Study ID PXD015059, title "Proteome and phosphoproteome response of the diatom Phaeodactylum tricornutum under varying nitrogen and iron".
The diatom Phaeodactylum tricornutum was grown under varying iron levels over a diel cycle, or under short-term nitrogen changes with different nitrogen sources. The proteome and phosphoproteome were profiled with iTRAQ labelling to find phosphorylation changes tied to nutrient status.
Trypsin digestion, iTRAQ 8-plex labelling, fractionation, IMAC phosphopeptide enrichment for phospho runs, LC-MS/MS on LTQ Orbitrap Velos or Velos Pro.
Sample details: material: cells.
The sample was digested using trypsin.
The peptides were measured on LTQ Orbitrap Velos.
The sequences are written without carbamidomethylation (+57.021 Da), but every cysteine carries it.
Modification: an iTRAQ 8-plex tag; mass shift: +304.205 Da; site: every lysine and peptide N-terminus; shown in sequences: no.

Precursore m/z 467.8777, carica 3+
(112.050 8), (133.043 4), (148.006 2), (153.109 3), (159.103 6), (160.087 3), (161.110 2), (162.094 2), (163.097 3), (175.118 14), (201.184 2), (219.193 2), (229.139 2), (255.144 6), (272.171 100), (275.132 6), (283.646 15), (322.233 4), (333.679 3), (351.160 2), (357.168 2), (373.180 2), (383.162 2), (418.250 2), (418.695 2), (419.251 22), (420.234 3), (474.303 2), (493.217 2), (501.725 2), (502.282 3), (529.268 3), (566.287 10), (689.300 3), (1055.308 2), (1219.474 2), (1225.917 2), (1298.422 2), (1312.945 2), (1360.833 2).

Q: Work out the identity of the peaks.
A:
- C(cam) immonium, 133.043
- y1+, 175.118
- y2-NH3+, 255.144
- y2+, 272.171
- b1+, 419.251
- y5+, 529.268
- b2+, 566.287
- y6+, 689.300

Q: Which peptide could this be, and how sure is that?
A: NM(ox)M(ox)CAADPR (very high, 99%)

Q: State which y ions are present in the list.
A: y1, y2, y5 and y6.

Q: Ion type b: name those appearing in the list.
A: b1 and b2.

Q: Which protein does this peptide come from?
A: Tubulin beta chain (PTTT1_LOCUS7008, A0A8J9X3H8), residues 276 to 284 (shared; other genes: 1).

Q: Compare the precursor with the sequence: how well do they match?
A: Compared with the calculated m/z (467.8791), the error amounts to -2.9 ppm.